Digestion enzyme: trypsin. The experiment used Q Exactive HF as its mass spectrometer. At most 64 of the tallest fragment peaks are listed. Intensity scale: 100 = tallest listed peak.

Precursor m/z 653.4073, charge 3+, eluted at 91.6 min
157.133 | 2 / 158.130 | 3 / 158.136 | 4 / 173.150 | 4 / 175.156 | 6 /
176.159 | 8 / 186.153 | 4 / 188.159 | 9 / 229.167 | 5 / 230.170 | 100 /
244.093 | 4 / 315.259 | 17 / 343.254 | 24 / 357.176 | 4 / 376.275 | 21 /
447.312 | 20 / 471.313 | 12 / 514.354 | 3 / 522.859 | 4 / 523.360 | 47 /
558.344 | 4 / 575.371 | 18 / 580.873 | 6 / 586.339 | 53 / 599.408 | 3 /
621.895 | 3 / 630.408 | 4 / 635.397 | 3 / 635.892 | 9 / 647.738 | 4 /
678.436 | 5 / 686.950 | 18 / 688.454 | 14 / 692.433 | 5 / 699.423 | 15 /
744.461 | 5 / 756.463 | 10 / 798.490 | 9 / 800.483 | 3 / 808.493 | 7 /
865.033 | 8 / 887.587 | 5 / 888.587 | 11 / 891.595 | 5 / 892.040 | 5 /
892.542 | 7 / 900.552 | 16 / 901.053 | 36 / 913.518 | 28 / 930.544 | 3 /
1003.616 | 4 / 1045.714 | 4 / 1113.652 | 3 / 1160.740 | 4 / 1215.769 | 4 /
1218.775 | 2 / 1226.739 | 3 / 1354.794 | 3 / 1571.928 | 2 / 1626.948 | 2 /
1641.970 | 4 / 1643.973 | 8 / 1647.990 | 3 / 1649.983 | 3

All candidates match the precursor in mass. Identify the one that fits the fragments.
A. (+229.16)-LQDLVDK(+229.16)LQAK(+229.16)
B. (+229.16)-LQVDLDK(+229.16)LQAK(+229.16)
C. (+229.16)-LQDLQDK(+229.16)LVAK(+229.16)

Answer: A

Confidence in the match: 0.99
Marked peaks: y(1) +K(+229.16) (376.275), y(2) +A (447.312), y(3) +Q (575.371), y(4) +L (688.454), y(5) +K(+229.16) (1045.714), y(5)²⁺ (523.360), y(6) +D (1160.740), y(6)²⁺ (580.873), y(7)²⁺ +V (630.408), y(8)²⁺ +L (686.950), y(9)²⁺ +D (744.461), y(10)²⁺ +Q (808.493), b(1) +(+229.16)-L (343.254), b(2) +Q (471.313), b(3) +D (586.339), b(4) +L (699.423), b(5) +V (798.490), b(6) +D (913.518), b(7)²⁺ +K(+229.16) (635.892), b(8)²⁺ +L (692.433), b(9)²⁺ +Q (756.463), y(7)-NH3²⁺ (621.895), y(8)-NH3²⁺ (678.436), a(1) (315.259), a(3) (558.344), precursor-NH3³⁺ (647.738), int. QD (244.093), int. QDL (357.176), int. K(+229.16)LQ (599.408), whole tag (230.170)